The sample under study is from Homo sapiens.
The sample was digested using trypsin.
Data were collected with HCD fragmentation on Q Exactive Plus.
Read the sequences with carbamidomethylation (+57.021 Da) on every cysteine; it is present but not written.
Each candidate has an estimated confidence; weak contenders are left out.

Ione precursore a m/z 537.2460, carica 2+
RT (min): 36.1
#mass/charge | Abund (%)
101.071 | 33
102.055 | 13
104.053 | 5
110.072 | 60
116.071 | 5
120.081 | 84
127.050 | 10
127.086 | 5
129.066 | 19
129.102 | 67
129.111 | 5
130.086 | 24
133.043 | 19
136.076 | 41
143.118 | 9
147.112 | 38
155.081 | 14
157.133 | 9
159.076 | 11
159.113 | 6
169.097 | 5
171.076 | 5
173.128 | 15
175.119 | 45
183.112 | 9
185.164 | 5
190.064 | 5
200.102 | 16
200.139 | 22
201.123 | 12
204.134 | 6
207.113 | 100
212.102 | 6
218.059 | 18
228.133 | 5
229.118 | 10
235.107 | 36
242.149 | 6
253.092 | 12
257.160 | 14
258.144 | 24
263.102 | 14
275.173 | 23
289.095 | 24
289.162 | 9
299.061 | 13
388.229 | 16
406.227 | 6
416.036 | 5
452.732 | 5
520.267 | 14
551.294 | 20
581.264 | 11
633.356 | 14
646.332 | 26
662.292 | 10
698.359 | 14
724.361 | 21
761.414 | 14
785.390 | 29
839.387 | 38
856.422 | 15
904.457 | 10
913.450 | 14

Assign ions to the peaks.
imm F = 120.081, y1 = 175.119, imm Y = 136.076, y6 = 785.390, b3 = 289.095, y4 = 551.294, a1 = 133.043, b2 = 218.059, y3 = 388.229, y7 = 856.422, y5 = 698.359, y8 = 913.450, y2 = 289.162, a2 = 190.064, imm R = 129.111

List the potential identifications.
CGASFYVNR (99%)

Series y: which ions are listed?
y1, y2, y3, y4, y5, y6, y7 and y8.